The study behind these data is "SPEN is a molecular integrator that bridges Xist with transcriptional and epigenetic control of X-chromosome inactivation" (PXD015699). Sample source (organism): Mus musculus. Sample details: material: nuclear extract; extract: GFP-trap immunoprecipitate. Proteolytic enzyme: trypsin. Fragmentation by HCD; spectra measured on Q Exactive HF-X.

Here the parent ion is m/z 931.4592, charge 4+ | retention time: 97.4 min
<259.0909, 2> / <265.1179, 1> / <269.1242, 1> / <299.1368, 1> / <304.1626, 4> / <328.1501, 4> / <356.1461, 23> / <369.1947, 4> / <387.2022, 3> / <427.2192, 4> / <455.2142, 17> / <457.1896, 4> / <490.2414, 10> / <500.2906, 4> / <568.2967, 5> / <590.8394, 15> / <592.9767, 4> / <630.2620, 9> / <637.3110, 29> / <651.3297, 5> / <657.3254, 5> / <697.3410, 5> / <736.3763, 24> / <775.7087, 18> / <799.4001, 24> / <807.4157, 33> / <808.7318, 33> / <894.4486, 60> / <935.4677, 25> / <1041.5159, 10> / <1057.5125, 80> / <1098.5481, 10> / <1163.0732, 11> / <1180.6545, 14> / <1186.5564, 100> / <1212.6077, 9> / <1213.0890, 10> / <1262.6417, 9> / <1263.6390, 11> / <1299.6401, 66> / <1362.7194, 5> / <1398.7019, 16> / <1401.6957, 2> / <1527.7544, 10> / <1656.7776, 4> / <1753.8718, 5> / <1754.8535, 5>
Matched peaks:
int(EE): 259.0909
y2: 304.1626
int(TPE): 328.1501
int(PEE): 356.1461
int(PEEV): 455.2142
y3: 490.2414
int(PEEVI): 568.2967
b5: 630.2620
y4: 637.3110
b17³⁺: 657.3254
int(PEEVIE): 697.3410
y5: 736.3763
b20³⁺: 775.7087
y6: 807.4157
b21³⁺: 808.7318
y7: 894.4486
y8: 1057.5125
b19²⁺: 1098.5481
b20²⁺: 1163.0732
y9: 1186.5564
b21²⁺: 1212.6077
y10: 1299.6401
y11: 1398.7019
y12: 1527.7544
y13: 1656.7776
Proposed sequence: WGRDDIENIAREVEGKTPEEVIEYSAVFWER (high, 90%)
PTMs: none; Precursor error: +1.7 ppm; Protein match: SWI/SNF-related matrix-associated actin-dependent regulator of chromatin subfamily A member 5 (Smarca5, Q91ZW3); Organism: Mus musculus; Residues whose order the peaks leave open: W1-D5, I6-T17, E30-R31